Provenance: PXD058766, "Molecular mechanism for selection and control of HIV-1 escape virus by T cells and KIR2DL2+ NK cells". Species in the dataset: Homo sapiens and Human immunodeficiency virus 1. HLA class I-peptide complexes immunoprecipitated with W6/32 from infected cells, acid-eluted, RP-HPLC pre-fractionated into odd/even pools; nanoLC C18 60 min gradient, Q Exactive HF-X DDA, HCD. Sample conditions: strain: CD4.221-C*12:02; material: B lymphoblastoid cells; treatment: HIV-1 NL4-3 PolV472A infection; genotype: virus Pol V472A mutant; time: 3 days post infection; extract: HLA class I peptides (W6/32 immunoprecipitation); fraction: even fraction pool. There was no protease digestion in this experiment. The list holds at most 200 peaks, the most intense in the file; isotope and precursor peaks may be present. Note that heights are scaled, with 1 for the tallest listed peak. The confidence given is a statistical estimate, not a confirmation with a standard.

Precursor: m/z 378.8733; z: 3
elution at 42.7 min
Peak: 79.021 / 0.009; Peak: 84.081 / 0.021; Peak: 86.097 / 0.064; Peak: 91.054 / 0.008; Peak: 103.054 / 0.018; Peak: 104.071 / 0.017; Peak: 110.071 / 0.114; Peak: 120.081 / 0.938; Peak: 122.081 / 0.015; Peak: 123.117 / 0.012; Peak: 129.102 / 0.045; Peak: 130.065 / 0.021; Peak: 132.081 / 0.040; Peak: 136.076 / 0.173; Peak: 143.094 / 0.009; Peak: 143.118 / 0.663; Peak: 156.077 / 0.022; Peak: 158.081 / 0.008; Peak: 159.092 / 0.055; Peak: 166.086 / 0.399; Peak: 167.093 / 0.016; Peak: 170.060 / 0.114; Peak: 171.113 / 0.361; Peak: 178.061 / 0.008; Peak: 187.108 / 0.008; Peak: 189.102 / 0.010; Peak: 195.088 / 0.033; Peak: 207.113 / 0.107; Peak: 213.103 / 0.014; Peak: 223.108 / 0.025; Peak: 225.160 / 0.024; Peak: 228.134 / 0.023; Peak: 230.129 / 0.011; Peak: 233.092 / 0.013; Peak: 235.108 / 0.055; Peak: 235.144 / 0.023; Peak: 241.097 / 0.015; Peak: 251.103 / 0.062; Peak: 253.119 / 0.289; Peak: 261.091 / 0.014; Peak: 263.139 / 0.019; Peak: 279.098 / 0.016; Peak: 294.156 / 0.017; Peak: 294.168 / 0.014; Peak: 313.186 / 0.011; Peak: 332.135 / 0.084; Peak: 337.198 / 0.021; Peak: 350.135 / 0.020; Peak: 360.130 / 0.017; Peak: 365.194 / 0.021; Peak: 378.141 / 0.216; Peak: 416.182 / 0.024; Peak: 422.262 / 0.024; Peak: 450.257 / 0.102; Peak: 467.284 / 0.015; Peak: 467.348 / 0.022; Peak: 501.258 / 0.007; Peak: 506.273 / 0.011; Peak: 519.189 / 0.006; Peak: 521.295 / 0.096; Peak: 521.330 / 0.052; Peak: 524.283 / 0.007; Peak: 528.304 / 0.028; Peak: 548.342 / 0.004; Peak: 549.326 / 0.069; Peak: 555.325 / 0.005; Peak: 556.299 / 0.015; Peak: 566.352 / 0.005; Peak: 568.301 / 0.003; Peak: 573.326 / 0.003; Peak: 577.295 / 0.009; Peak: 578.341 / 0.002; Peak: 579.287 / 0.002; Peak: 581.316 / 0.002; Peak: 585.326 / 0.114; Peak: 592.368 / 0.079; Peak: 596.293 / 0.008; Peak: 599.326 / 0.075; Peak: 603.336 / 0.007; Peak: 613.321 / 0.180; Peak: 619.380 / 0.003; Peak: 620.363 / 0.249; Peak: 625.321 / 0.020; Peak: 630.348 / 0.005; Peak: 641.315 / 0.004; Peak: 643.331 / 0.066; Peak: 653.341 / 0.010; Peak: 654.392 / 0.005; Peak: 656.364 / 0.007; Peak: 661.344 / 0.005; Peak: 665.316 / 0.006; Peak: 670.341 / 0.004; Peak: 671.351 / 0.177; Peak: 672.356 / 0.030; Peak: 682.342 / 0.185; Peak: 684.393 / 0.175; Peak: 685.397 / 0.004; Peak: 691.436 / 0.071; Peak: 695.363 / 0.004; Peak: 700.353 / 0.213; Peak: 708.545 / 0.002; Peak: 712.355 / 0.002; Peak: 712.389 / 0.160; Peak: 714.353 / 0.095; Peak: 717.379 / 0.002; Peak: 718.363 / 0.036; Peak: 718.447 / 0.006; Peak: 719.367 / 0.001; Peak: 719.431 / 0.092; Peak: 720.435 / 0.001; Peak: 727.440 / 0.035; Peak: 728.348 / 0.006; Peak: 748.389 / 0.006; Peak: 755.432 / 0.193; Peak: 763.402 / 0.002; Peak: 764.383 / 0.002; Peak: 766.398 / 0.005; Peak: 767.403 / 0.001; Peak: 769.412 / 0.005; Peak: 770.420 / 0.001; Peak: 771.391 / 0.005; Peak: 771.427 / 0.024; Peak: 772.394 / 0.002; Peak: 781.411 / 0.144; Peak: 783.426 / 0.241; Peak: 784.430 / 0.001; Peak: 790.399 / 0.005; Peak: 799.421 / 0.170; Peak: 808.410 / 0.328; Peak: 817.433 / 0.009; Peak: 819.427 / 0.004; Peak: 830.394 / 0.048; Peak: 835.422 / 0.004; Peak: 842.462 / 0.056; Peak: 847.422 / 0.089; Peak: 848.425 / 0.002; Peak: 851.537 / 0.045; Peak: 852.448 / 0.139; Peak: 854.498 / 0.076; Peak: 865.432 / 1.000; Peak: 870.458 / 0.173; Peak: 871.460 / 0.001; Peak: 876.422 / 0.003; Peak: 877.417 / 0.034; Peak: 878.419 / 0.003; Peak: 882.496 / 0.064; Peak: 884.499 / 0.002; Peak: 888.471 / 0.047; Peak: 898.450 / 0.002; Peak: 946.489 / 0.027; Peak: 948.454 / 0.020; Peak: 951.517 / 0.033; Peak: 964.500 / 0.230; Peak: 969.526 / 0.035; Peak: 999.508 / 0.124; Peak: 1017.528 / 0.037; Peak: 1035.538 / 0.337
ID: VAVGHRVYSF, probability 0.99
PTMs: none
Elemental formula: C53H79N15O13
Calculated mass: 1133.5982 Da
Explained intensity: 59%
Bonds covered: 9 of 9
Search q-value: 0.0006
Taxon: Homo sapiens
Measured neutral mass: 1133.598 Da
Peak annotations:
110.071: Imm-H
120.081: Imm-F
136.076: Imm-Y
143.118: a2
166.086: y1
167.093: internal GH-CO
171.113: b2
195.088: internal GH
223.108: internal YS-CO
228.134: internal AVG
233.092: internal YS-H2O
235.108: y2-H2O
235.144: internal VY-CO
251.103: internal YS
253.119: y2
263.139: internal VY
294.156: internal VGH
294.168: internal HR
365.194: internal AVGH
416.182: y3
450.257: internal VGHR
506.273: internal RVYS
556.299: internal HRVY
592.368: a6
603.336: b6-NH3
620.363: b6
653.341: y5-H2O
671.351: y5
672.356: y5 isotope
691.436: a7
719.431: b7
720.435: b7 isotope
790.399: y6-H2O
808.410: y6
847.422: y7-H2O
848.425: y7-H2O isotope
854.498: a8
865.432: y7
882.496: b8
946.489: y8-H2O
951.517: b9-H2O
964.500: y8
969.526: b9
1017.528: y9-H2O
1035.538: y9